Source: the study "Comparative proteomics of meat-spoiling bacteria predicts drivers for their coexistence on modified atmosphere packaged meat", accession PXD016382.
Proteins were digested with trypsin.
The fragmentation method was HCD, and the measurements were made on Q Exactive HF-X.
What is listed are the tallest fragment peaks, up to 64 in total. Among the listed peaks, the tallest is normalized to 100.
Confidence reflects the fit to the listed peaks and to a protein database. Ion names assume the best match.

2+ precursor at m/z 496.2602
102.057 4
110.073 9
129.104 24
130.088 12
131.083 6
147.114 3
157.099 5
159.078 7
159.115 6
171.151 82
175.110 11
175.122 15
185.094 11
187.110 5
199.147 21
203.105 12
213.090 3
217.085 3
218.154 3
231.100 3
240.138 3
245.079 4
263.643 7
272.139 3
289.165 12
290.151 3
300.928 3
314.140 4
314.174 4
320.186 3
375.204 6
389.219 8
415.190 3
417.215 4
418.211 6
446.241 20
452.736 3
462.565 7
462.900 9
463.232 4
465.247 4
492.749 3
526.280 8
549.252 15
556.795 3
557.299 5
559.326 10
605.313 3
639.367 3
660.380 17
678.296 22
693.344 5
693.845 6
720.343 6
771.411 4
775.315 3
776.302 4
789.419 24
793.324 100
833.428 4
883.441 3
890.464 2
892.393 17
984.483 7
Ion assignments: 175.122 y(1) +R | 375.204 y(3) +AE | 446.241 y(4) +A | 559.326 y(5) +I | 660.380 y(6) +T | 789.419 y(7) +E | 890.464 y(8) +T | 203.105 b(2) +TT | 771.411 y(7)-H2O | 185.094 b(2)-H2O | 314.140 b(3)-H2O | 415.190 b(4)-H2O | 175.110 a(2) | 102.057 immonium E
Top hit: TTETIAAER (prob. 90%)
Modifications: none; Elemental formula: C40H70N12O17; Calculated monoisotopic mass: 990.4982 Da; Mass error: +7.7 ppm; Bonds covered: 7 of 8; Precursor neutral mass: 990.506 Da; Order not shown by the fragments: A7-E8
Probably co-isolated: VVDEMENR, charge 2, m/z 496.24; its peaks: 199.147 b(2) | 289.165 y(2) | 314.174 b(3) | 418.211 y(3) | 549.252 y(4) | 678.296 y(5) | 793.324 y(6) | 892.393 y(7)